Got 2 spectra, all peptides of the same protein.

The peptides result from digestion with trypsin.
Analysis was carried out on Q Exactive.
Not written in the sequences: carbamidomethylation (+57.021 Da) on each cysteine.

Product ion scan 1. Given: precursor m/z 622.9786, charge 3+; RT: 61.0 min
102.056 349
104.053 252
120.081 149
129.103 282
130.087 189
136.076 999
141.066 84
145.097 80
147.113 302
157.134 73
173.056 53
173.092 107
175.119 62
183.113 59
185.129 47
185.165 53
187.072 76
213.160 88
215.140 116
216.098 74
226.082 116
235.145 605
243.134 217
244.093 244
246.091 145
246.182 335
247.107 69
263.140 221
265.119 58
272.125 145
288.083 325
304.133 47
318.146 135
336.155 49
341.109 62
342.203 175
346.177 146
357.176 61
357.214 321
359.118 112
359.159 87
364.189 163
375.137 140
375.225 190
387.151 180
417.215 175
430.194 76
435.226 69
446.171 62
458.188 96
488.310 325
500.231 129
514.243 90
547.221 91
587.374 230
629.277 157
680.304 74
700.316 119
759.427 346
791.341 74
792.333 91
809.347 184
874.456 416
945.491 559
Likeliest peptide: VYTAMNELADGDVLEVK (confidence 99%)
Ion assignments: 102.056 [imm E] | 104.053 [imm M] | 129.103 [y(1)-H2O] | 130.087 [y(1)-NH3] | 136.076 [imm Y] | 145.097 [TA-CO internal] | 147.113 [y(1)] | 157.134 [LA-CO internal] | 173.056 [DG internal] | 173.092 [TA internal] | 185.129 [LA internal] | 185.165 [VL-CO internal] | 187.072 [AD internal] | 213.160 [VL internal] | 215.140 [EL-CO internal] | 216.098 [NE-CO internal] | 226.082 [NE-H2O internal] | 235.145 [a(2)] | 243.134 [EL internal] | 244.093 [NE internal] | 246.091 [MN internal] | 246.182 [y(2)] | 247.107 [YT-H2O internal] | 263.140 [b(2)] | 265.119 [YT internal] | 272.125 [GDV internal] | 288.083 [DGD internal] | 304.133 [TAM internal] | 318.146 [YTA-H2O internal] | 336.155 [YTA internal] | 342.203 [VLE internal] | 346.177 [b(3)-H2O] | 357.176 [NEL internal] | 357.214 [y(3)-H2O] | 359.118 [ADGD internal] | 364.189 [b(3)] | 375.137 [MNE internal] | 375.225 [y(3)] | 387.151 [DGDV internal] | 417.215 [b(4)-H2O] | 435.226 [b(4)] | 446.171 [AMNE internal] | 488.310 [y(4)] | 587.374 [y(5)] | 680.304 [b(6)] | 759.427 [y(7)] | 791.341 [b(7)-H2O] | 792.333 [b(7)-NH3] | 809.347 [b(7)] | 874.456 [y(8)] | 945.491 [y(9)]

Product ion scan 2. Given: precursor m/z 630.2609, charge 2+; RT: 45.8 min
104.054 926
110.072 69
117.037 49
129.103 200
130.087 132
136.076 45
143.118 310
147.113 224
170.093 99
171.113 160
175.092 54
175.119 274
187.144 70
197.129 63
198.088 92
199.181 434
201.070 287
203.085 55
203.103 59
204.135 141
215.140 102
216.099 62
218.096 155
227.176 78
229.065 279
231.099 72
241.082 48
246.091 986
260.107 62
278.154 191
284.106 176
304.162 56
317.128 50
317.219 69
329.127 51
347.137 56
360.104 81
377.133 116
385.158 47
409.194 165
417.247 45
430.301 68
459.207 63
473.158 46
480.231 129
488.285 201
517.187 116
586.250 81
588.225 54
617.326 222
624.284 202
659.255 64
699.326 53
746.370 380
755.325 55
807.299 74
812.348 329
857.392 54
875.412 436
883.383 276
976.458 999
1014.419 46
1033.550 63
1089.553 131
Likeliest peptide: MNMAGMGSAMMK (confidence 99%)
Ion assignments: 104.054 [imm M] | 129.103 [y(1)-H2O] | 130.087 [y(1)-NH3] | 147.113 [y(1)] | 198.088 [GSA-H2O internal] | 216.099 [GSA internal] | 218.096 [a(2)] | 229.065 [b(2)-NH3] | 246.091 [b(2)] | 260.107 [MAG internal] | 278.154 [y(2)] | 317.128 [NMA internal] | 347.137 [MGSA internal] | 360.104 [b(3)-NH3] | 377.133 [b(3)] | 409.194 [y(3)] | 480.231 [y(4)] | 624.284 [y(6)] | 755.325 [y(7)] | 812.348 [y(8)] | 883.383 [y(9)] | 1014.419 [y(10)]
Probably co-isolated: GLITEEEALER, 2+, precursor 630.33. Ions: 171.113 [b(2)] | 175.119 [y(1)] | 304.162 [y(2)] | 417.247 [y(3)] | 488.285 [y(4)] | 617.326 [y(5)] | 746.370 [y(6)] | 875.412 [y(7)] | 976.458 [y(8)]

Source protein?
Pyridine nucleotide-disulfide oxidoreductase (FUT82_17000, A0A0B7GSM5, Treponema phagedenis).

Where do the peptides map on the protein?
VYTAMNELADGDVLEVK (587-603), MNMAGMGSAMMK (730-741).

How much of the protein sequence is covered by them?
Together they cover 29 out of 808 residues (4%).